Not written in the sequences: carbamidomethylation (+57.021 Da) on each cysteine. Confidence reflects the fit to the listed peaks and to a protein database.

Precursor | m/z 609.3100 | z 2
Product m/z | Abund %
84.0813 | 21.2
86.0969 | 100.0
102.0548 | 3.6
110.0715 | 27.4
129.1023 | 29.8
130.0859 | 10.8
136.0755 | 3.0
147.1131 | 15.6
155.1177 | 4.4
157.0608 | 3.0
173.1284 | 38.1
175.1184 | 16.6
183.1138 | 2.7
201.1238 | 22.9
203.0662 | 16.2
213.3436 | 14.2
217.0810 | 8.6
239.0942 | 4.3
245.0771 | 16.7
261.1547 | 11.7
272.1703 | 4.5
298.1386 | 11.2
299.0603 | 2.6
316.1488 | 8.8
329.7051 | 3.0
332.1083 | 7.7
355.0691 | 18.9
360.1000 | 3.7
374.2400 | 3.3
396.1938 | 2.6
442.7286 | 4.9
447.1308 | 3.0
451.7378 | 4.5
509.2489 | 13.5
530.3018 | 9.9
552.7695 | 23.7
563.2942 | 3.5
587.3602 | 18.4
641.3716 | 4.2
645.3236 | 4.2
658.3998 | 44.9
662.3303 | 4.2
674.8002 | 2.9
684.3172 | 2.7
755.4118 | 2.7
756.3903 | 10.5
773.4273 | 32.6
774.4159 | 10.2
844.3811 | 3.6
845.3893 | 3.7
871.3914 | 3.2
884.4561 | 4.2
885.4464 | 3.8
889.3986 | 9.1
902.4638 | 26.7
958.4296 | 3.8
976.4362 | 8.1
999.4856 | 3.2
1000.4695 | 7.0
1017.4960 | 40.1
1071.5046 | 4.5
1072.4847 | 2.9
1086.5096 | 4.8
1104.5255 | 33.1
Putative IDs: {"LSDEDAGRLNK": "99%"}
Chemical formula: C49H84N16O20
Theoretical neutral mass: 1216.6048 Da
Share of listed intensity explained: 78%
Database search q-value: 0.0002
Source protein: 40S ribosomal protein S8 (DPMN_156012, A0A9D4FUT1)
Location: 92-102
Organism: Dreissena polymorpha
What each peak is:
ion	m/z
immonium L/I	86.0969
y6	658.3998
y9	1017.4960
a2	173.1284
y10	1104.5255
y7	773.4273
y1-H2O	129.1023
y8	902.4638
y10 2+	552.7695
b2	201.1238
immonium K-NH3	84.0813
y5	587.3602
int(DE)	245.0771
int(SD)	203.0662
y1	147.1131
y9 2+	509.2489
y2	261.1547
b3-H2O	298.1386
y1-NH3	130.0859
y7-NH3	756.3903
b3	316.1488
int(DE-CO)	217.0810
int(SDE)	332.1083
y9-NH3	1000.4695
y8-H2O 2+	442.7286
y10-H2O	1086.5096
y8 2+	451.7378
b10	1071.5046
y6-NH3	641.3716
y8-H2O	884.4561
y8-NH3	885.4464
b8 isotope	845.3893
immonium E	102.0548
b8	844.3811
y3	374.2400
y9-H2O	999.4856
y6 2+	329.7051
y7-H2O	755.4118
b2-H2O	183.1138

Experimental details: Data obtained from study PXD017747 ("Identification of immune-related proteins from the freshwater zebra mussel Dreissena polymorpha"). Sample species: Dreissena polymorpha. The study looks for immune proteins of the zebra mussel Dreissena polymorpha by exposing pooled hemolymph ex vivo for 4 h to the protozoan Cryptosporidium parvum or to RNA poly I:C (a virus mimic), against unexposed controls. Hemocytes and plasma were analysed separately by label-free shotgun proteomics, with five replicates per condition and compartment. Digestion: trypsin. Instrument = Q Exactive HF.